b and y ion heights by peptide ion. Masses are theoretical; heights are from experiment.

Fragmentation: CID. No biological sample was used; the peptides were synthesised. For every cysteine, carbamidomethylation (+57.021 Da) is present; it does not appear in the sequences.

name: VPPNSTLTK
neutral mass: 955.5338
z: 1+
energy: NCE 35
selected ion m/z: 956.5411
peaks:
857.473/1.000 [y(8)+] 709.388/0.680 [b(7)+] 760.420/0.650 [y(7)+] 810.436/0.260 [b(8)+] 549.324/0.070 [y(5)+]
596.304/0.070 [b(6)+] 663.367/0.070 [y(6)+] 462.292/0.050 [y(4)+] 495.256/0.030 [b(5)+] 408.224/0.020 [b(4)+]
361.245/0.010 [y(3)+]
END

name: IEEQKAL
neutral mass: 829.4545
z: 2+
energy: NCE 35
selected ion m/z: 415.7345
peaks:
588.335/1.000 [y(5)+] 243.134/0.560 [b(2)+] 699.367/0.250 [b(6)+] 717.378/0.230 [y(6)+] 459.293/0.110 [y(4)+]
350.187/0.100 [b(6)++] 372.177/0.070 [b(3)+] 132.102/0.060 [y(1)+] 331.234/0.060 [y(3)+] 628.330/0.060 [b(5)+]
359.193/0.050 [y(6)++] 203.139/0.040 [y(2)+] 500.235/0.030 [b(4)+]
END

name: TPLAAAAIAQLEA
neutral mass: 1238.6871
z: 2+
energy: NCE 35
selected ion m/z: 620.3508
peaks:
531.277/1.000 [y(5)+] 525.303/0.733 [b(6)+] 709.424/0.709 [b(8)+] 715.398/0.593 [y(7)+] 596.340/0.396 [b(7)+]
644.361/0.256 [y(6)+] 857.473/0.209 [y(9)+] 780.461/0.151 [b(9)+] 460.240/0.140 [y(4)+] 786.436/0.140 [y(8)+]
454.266/0.105 [b(5)+] 383.229/0.093 [b(4)+] 908.520/0.093 [b(10)+] 1021.604/0.081 [b(11)+] 332.182/0.058 [y(3)+]
219.098/0.035 [y(2)+] 1150.647/0.023 [b(12)+]
END

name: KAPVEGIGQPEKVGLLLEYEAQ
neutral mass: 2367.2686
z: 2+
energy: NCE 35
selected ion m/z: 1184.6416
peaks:
1111.607/1.000 [b(21)++] 1076.088/0.750 [b(20)++] 880.489/0.570 [b(9)+] 1488.794/0.410 [y(13)+] 1011.567/0.350 [b(19)++]
1333.747/0.230 [b(13)+] 930.035/0.220 [b(18)++] 1616.937/0.220 [b(16)+] 1120.594/0.210 [y(21)++] 695.409/0.180 [b(7)+]
1503.853/0.180 [b(15)+] 1673.875/0.170 [y(15)+] 1085.076/0.160 [y(20)++] 1106.584/0.150 [b(11)+] 752.430/0.140 [b(8)+]
1730.021/0.140 [b(17)+] 865.430/0.130 [y(7)+] 1234.679/0.110 [b(12)+] 1843.980/0.110 [y(17)+] 1134.604/0.100 [y(10)+]
1035.536/0.080 [y(9)+] 525.303/0.070 [b(5)+] 667.377/0.070 [b(13)++] 1036.549/0.070 [y(19)++] 1262.699/0.070 [y(11)+]
1390.769/0.070 [b(14)+] 1859.064/0.070 [b(18)+] 922.494/0.060 [y(17)++] 977.541/0.050 [b(10)+] 808.972/0.040 [b(16)++]
510.219/0.030 [y(4)+] 582.325/0.030 [b(6)+] 696.374/0.030 [y(12)++] 1391.742/0.030 [y(12)+] 639.262/0.020 [y(5)+]
978.514/0.020 [y(8)+] 987.015/0.020 [y(18)++] 1786.958/0.020 [y(16)+] 1973.023/0.020 [y(18)+] 617.843/0.010 [b(12)++]
631.853/0.010 [y(11)++] 837.441/0.010 [y(15)++]
END

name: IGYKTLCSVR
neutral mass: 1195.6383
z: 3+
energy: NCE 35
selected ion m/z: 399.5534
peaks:
542.284/1.000 [y(9)++] 513.774/0.350 [y(8)++] 171.113/0.040 [b(2)+] 361.219/0.040 [y(3)+] 432.242/0.040 [y(7)++]
521.250/0.030 [y(4)+] 735.382/0.020 [y(6)+] 261.129/0.010 [y(4)++]
END

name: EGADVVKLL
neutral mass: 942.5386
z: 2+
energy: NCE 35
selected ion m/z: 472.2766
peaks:
373.281/1.000 [y(3)+] 406.729/0.517 [b(8)++] 245.186/0.472 [y(2)+] 571.272/0.363 [b(6)+] 812.451/0.286 [b(8)+]
686.445/0.154 [y(6)+] 699.367/0.143 [b(7)+] 407.755/0.044 [y(8)++] 187.071/0.033 [b(2)+] 258.108/0.033 [b(3)+]
379.245/0.033 [y(7)++] 757.482/0.033 [y(7)+] 286.213/0.011 [y(5)++] 814.503/0.011 [y(8)+]
END

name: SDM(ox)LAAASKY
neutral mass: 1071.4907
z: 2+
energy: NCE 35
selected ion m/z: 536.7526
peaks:
891.424/1.000 [b(9)+] 763.329/0.550 [b(8)+] 605.260/0.530 [b(6)+] 182.081/0.510 [y(1)+] 397.208/0.500 [y(3)+]
610.320/0.500 [y(6)+] 676.297/0.490 [b(7)+] 468.245/0.460 [y(4)+] 446.216/0.420 [b(9)++] 310.176/0.380 [y(2)+]
435.723/0.320 [y(8)++] 463.186/0.260 [b(4)+] 723.404/0.240 [y(7)+] 350.102/0.190 [b(3)+] 870.439/0.120 [y(8)+]
203.066/0.050 [b(2)+] 493.237/0.030 [y(9)++] 362.205/0.020 [y(7)++]
END